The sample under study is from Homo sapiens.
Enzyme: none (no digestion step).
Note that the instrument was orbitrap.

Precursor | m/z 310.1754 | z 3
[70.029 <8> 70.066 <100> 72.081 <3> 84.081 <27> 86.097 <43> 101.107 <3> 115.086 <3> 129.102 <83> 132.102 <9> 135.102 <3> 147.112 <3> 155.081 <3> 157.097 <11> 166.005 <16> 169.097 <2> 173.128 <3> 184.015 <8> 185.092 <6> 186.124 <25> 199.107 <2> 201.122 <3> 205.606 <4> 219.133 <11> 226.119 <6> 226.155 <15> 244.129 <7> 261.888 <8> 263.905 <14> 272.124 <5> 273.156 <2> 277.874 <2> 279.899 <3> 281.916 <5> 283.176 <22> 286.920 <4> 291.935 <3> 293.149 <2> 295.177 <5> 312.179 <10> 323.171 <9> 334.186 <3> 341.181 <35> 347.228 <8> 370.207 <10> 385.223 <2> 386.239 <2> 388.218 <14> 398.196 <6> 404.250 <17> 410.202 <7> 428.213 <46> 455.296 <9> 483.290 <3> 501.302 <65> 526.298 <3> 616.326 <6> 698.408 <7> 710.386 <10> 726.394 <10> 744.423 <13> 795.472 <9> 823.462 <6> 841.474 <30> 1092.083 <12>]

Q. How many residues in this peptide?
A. Number of residues: 9.

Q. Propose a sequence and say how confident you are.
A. SPKDPGKSL
Match confidence: 99%

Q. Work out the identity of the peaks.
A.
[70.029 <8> [none] 70.066 <100> [Imm-P] 72.081 <3> [none] 84.081 <27> [Imm-K-NH3] 86.097 <43> [Imm-L/I] 101.107 <3> [Imm-K] 115.086 <3> [none] 129.102 <83> [none] 132.102 <9> [y1] 135.102 <3> [none] 147.112 <3> [none] 155.081 <3> [int(PG)] 157.097 <11> [b3++] 166.005 <16> [none] 169.097 <2> [none] 173.128 <3> [none] 184.015 <8> [none] 185.092 <6> [b2] 186.124 <25> [int(GK)] 199.107 <2> [none] 201.122 <3> [y2-H2O] 205.606 <4> [b4-H2O++] 219.133 <11> [y2] 226.119 <6> [none] 226.155 <15> [int(PK)] 244.129 <7> [int(KD)] 261.888 <8> [none] 263.905 <14> [none] 272.124 <5> [none] 273.156 <2> [int(GKS)] 277.874 <2> [none] 279.899 <3> [none] 281.916 <5> [none] 283.176 <22> [int(PGK)] 286.920 <4> [none] 291.935 <3> [none] 293.149 <2> [none] 295.177 <5> [b3-H2O] 312.179 <10> [none] 323.171 <9> [none] 334.186 <3> [none] 341.181 <35> [int(PKD)] 347.228 <8> [y3] 370.207 <10> [int(PGKS)] 385.223 <2> [none] 386.239 <2> [y4-H2O] 388.218 <14> [none] 398.196 <6> [none] 404.250 <17> [y4] 410.202 <7> [b4-H2O] 428.213 <46> [b4] 455.296 <9> [none] 483.290 <3> [y5-H2O] 501.302 <65> [y5] 526.298 <3> [none] 616.326 <6> [y6] 698.408 <7> [none] 710.386 <10> [b7] 726.394 <10> [none] 744.423 <13> [y7] 795.472 <9> [none] 823.462 <6> [y8-H2O] 841.474 <30> [y8] 1092.083 <12> [none]]

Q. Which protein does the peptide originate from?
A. TBC1 domain family member 25 (TBC1D25, Q3MII6), residues 589 to 597.

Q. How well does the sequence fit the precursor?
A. The calculated m/z is 310.1748, so the error is +2.0 ppm.

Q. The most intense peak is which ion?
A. The signal at m/z 70.066 corresponds to Imm-P, namely the immonium ion of proline.

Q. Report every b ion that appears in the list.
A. b2, b3, b4 and b7.